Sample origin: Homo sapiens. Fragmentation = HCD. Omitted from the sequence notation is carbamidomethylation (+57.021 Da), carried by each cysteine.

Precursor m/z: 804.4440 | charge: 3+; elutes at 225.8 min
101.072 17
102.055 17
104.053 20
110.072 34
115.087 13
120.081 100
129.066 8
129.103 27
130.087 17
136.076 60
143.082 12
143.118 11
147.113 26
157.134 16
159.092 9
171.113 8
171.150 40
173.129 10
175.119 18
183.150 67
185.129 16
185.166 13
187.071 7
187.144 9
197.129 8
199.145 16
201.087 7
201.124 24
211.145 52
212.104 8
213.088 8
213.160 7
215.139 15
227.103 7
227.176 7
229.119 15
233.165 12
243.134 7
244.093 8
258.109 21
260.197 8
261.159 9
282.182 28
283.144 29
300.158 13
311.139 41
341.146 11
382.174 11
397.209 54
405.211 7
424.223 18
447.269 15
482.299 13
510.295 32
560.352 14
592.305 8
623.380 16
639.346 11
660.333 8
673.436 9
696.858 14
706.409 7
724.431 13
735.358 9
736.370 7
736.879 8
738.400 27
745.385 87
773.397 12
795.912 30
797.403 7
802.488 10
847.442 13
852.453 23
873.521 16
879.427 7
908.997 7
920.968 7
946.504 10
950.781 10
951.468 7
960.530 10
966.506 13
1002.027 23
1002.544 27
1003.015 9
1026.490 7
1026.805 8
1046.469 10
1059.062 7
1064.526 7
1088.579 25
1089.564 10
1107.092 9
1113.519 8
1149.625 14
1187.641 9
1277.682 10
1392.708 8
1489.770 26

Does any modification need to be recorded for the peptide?
Yes, deamidation on N11.

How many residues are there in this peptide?
The peptide is 22 residues long.

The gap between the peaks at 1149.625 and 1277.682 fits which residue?
Subtraction gives 128.057, which matches the residue mass of glutamine (Q) (128.059).

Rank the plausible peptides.
1. VVPLADIITPN[Deamidated]QFEAELLSGRK | 98%

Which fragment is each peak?
101.072 -> Imm-Q, 102.055 -> Imm-E, 120.081 -> Imm-F, 129.103 -> y1-H2O, 130.087 -> y1-NH3, 147.113 -> y1, 171.150 -> a2, 199.145 -> b2, 282.182 -> int. PLA, 300.158 -> int. LAD, 341.146 -> int. PN[Deamidated]Q, 397.209 -> int. PLAD, 447.269 -> y4, 510.295 -> int. PLADI, 560.352 -> y5, 623.380 -> int. PLADII, 639.346 -> y11 2+, 673.436 -> y6, 696.858 -> y12 2+, 736.879 -> y13-NH3 2+, 738.400 -> y20 3+, 745.385 -> y13 2+, 795.912 -> y14 2+, 802.488 -> y7, 852.453 -> y15 2+, 873.521 -> y8, 908.997 -> y16 2+, 966.506 -> y17 2+, 1002.027 -> y18 2+, 1107.092 -> y20 2+, 1149.625 -> y10, 1277.682 -> y11, 1392.708 -> y12, 1489.770 -> y13